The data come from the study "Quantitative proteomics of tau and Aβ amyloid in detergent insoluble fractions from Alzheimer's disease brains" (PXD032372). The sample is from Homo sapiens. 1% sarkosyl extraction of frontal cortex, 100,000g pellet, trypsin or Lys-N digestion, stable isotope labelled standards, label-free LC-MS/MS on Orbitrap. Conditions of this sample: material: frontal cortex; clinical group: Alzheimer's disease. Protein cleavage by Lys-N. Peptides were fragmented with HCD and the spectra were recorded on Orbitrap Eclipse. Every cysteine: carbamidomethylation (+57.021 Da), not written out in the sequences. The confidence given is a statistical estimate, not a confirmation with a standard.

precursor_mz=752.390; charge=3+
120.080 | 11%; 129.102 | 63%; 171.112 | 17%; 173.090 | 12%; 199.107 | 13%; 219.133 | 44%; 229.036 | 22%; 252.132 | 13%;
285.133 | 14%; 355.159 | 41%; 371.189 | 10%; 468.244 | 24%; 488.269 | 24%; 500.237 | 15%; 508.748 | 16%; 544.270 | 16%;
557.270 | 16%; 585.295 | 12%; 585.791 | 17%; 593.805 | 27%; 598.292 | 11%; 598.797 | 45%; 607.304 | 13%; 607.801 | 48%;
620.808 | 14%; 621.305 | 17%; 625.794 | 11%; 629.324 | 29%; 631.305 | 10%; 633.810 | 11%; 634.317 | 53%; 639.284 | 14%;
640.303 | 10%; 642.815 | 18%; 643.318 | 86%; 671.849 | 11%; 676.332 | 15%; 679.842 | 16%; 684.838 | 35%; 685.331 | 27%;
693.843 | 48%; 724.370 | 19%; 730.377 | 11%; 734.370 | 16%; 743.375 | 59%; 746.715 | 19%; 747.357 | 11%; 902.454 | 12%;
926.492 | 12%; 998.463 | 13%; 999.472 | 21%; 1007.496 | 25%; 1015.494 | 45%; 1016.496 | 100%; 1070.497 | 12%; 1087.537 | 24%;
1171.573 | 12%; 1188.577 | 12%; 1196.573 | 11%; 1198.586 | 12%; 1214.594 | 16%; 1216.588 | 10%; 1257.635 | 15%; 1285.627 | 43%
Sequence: KIGQLEEQLEQEAKERAAAN, 90%
Cleavages seen: 5 of 19
From protein: Myosin-10 (MYH10, P35580)
Protein positions: 1822-1841
Species: Homo sapiens
Stretches of unproven order: K1-I2, G3-Q8, Q11-K14, E15-N20
Interpreted peaks:
1007.496,y_18^2
1087.537,y_10
746.715,precursor-17^3
544.270,y_10^2
926.492,b_8
1070.497,y_10-17
1198.586,y_11-18
1216.588,y_11
631.305,y_6